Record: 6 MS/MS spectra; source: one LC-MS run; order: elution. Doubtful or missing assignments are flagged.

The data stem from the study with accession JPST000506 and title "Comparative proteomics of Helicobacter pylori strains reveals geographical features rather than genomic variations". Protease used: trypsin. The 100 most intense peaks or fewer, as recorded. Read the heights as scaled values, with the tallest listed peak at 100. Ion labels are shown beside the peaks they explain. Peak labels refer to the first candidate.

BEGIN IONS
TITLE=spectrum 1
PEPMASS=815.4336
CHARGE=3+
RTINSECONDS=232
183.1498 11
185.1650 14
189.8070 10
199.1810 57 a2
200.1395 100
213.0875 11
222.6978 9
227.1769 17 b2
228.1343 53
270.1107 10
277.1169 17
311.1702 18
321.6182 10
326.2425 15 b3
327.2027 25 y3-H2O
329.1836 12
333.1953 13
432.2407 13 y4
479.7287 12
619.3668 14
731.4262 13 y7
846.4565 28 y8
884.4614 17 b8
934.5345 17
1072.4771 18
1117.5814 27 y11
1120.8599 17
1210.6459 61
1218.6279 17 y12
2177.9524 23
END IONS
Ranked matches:
  IIVMNQGQIVETGDVDSVISTPK isolated at M+1 | probable
Modifications: none; Calculated monoisotopic mass: 2442.2676 Da; Backbone bonds with an ion: 8 of 22

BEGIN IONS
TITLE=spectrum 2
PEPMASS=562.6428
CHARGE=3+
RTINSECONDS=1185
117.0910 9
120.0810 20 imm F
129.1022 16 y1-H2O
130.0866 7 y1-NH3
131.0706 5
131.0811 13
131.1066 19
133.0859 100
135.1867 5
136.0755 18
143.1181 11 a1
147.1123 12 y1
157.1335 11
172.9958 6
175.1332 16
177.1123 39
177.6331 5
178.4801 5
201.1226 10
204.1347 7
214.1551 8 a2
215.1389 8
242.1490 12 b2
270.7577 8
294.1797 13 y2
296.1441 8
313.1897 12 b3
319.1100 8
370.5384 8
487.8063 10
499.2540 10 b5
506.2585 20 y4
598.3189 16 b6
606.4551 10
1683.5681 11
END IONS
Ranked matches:
  [+57.0215]-IAAEGVVALEVAPDFK | uncertain

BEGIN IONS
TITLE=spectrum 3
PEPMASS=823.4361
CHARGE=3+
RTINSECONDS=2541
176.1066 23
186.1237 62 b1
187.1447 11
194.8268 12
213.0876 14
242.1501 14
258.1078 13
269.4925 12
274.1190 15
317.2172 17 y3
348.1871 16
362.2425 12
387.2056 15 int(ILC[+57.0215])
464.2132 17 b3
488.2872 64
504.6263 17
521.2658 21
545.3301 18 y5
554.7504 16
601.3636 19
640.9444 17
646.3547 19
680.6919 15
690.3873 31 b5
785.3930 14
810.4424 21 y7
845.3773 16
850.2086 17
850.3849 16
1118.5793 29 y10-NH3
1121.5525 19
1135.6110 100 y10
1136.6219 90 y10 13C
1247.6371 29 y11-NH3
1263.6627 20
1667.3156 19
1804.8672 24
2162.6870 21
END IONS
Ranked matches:
  [+57.0215]-KYDLILC[+57.0215]LQEPDIHQIDGLK | outside chance
  K[+57.0215]YDLILC[+57.0215]LQEPDIHQIDGLK | outside chance

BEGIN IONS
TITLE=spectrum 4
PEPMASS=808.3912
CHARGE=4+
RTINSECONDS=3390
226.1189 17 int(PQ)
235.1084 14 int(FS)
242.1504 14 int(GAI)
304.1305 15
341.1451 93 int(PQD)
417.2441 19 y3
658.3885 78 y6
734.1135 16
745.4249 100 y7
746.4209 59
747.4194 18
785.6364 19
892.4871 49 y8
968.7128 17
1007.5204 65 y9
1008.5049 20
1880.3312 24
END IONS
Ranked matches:
  EEN[+0.9840]GVKC[+57.0215]EPFEHLVIDTPQDFSGAIIER | outside chance
  EENGVKC[+57.0215]EPFEHLVIDTPQDFSGAIIER isolated at M+1 | outside chance

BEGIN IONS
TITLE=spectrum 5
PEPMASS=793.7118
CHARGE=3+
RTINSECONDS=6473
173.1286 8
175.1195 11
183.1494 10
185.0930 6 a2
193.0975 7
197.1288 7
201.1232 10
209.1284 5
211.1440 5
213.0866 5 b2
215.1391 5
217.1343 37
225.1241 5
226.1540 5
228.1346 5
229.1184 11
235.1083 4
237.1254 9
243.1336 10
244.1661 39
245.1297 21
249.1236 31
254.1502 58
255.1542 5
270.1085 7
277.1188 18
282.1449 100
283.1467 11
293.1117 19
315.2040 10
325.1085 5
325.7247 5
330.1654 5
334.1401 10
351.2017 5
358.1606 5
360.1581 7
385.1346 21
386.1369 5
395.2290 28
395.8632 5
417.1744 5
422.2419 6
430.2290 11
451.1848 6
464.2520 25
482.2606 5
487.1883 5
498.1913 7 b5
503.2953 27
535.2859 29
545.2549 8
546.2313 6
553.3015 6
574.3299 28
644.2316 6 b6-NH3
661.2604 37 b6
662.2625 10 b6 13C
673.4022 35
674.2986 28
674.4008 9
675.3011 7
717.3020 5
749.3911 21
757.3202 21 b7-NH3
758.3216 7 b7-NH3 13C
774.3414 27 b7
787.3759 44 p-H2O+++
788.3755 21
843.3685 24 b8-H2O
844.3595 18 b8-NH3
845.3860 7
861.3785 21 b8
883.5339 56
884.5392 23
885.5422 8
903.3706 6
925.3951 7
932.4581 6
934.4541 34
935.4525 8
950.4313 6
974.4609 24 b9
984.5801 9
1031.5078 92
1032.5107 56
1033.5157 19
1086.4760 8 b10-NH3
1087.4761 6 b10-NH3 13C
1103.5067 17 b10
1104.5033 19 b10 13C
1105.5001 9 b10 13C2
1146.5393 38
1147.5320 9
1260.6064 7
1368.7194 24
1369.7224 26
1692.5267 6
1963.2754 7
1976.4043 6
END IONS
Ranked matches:
  DPNNGYISLEIDPFLEDDAIK isolated at M+1 | favoured

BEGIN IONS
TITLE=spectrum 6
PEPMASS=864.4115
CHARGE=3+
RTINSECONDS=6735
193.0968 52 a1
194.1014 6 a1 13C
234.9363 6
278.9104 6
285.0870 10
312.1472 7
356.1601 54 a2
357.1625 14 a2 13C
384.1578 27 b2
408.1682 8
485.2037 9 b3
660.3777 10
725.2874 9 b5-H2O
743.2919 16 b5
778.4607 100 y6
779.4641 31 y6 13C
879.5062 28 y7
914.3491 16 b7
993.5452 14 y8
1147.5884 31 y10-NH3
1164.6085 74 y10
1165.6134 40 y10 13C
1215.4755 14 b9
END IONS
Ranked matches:
  [+57.0215]-YYTEEGNWDLVGNNTPVFFIR | uncertain